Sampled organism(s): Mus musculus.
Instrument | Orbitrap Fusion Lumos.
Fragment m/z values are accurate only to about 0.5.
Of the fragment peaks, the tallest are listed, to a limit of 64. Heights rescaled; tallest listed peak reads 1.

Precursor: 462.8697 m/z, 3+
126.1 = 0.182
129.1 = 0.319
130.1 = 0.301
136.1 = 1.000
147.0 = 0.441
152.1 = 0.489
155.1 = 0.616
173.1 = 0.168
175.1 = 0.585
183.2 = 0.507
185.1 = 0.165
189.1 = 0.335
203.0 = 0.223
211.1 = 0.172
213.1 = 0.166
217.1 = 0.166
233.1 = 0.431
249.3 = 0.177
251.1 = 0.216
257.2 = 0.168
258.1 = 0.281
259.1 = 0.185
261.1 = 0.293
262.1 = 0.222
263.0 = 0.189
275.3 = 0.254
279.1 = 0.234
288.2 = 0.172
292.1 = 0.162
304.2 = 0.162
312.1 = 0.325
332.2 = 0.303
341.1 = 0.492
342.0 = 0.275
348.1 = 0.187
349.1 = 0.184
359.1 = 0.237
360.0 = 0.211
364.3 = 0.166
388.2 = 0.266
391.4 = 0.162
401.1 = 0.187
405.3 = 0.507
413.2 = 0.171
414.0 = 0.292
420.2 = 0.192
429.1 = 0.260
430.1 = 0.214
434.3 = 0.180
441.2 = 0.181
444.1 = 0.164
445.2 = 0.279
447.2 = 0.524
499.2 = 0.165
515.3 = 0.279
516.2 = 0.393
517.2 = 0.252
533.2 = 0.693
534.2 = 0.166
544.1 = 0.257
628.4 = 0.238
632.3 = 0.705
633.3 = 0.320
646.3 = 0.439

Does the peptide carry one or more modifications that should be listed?
Yes: phosphorylation on S1.

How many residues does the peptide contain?
A total of 11 residues.

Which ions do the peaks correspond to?
y5	632.3
y4	533.2
y1	175.1
b4-H3PO4	447.2
y3	405.3
y5 M+1	633.3
b3-H3PO4	332.2
y4 M+1	534.2
b2-H3PO4	217.1
y2	304.2

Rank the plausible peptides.
S(+79.97)FDDPIVQTER 0.99

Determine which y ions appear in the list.
y1, y2, y3, y4 and y5.

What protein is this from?
Heat shock 70 kDa protein 4L (Hspa4l, P48722), residues 74 to 84.